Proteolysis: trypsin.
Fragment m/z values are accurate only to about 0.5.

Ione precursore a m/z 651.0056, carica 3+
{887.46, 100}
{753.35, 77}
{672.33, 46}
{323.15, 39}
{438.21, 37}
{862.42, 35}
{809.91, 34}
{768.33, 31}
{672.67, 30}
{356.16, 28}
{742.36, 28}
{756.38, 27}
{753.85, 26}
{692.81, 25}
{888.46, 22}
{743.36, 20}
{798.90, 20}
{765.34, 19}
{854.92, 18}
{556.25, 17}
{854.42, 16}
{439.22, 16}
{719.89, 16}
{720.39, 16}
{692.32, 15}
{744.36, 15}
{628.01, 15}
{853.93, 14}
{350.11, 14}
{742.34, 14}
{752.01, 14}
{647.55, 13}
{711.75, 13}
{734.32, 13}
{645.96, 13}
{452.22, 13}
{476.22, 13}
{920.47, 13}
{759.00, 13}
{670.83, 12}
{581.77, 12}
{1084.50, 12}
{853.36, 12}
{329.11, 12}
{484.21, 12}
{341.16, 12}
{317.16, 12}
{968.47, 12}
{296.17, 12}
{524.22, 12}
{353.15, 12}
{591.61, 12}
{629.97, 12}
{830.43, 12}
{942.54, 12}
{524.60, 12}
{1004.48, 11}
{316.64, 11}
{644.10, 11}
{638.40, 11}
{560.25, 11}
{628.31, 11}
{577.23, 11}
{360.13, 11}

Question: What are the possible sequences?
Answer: VQQLVSDFFGGK(gg)ELNR, secure, 99%

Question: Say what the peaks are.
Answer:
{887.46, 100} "y7"
{753.35, 77} "b7-NH3"
{672.33, 46} "?"
{323.15, 39} "?"
{438.21, 37} "?"
{862.42, 35} "y14²⁺"
{809.91, 34} "?"
{768.33, 31} "?"
{672.67, 30} "?"
{356.16, 28} "b3"
{742.36, 28} "?"
{756.38, 27} "y5-NH3"
{753.85, 26} "?"
{692.81, 25} "?"
{888.46, 22} "y7 isotope"
{743.36, 20} "?"
{798.90, 20} "?"
{765.34, 19} "?"
{854.92, 18} "?"
{556.25, 17} "?"
{854.42, 16} "?"
{439.22, 16} "?"
{719.89, 16} "?"
{720.39, 16} "?"
{692.32, 15} "y11²⁺"
{744.36, 15} "?"
{628.01, 15} "?"
{853.93, 14} "?"
{350.11, 14} "?"
{742.34, 14} "?"
{752.01, 14} "?"
{647.55, 13} "?"
{711.75, 13} "?"
{734.32, 13} "?"
{645.96, 13} "?"
{452.22, 13} "b4-NH3"
{476.22, 13} "?"
{920.47, 13} "?"
{759.00, 13} "?"
{670.83, 12} "?"
{581.77, 12} "?"
{1084.50, 12} "?"
{853.36, 12} "?"
{329.11, 12} "?"
{484.21, 12} "?"
{341.16, 12} "?"
{317.16, 12} "?"
{968.47, 12} "?"
{296.17, 12} "?"
{524.22, 12} "?"
{353.15, 12} "?"
{591.61, 12} "y9²⁺"
{629.97, 12} "?"
{830.43, 12} "y6"
{942.54, 12} "?"
{524.60, 12} "?"
{1004.48, 11} "?"
{316.64, 11} "?"
{644.10, 11} "?"
{638.40, 11} "b6-NH3"
{560.25, 11} "?"
{628.31, 11} "?"
{577.23, 11} "?"
{360.13, 11} "?"

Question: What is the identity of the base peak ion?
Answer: m/z 887.46 is labelled y7, which refers to the last 7 residues (GGKELNR), charge 1+.